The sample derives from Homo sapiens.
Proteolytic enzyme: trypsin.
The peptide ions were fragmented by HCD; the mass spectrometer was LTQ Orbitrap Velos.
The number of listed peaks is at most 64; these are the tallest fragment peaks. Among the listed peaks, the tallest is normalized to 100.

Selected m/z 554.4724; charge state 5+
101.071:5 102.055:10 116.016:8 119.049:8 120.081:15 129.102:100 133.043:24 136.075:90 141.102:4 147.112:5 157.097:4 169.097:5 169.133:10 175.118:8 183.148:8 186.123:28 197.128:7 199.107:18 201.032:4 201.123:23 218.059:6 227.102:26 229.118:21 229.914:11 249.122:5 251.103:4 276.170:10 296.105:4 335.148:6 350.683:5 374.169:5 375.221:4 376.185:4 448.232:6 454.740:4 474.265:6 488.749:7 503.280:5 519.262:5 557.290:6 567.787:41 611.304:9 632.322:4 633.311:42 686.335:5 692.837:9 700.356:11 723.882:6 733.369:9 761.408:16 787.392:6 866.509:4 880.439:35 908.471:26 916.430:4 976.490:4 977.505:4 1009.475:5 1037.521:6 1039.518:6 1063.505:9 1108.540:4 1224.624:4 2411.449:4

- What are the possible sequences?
  - GKPVEKC[+57.0215]PLSGAC[+57.0215]YSPEFKGQIC[+57.0215]R [99%]

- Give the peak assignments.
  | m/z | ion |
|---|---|
| 101.071 | immonium Q |
| 102.055 | immonium E |
| 120.081 | immonium F |
| 133.043 | immonium C(cam) |
| 136.075 | immonium Y |
| 169.097 | b2-NH3 |
| 175.118 | y1 |
| 186.123 | b2 |
| 335.148 | y2 |
| 374.169 | internal PEF |
| 448.232 | y3 |
| 454.740 | y7++ |
| 519.262 | y8++ |
| 567.787 | y9++ |
| 611.304 | y10++ |
| 633.311 | y5 |
| 692.837 | b13++ |
| 761.408 | y6 |
| 908.471 | y7 |
| 1037.521 | y8 |
Probable second peptide in the scan: GC[+57.0215]GVVKFESPEVAER, 3+, precursor 555.28. Ions: b2 218.059, y4 474.265, y6 700.356, y7 787.392, y8 916.430, y9 1063.505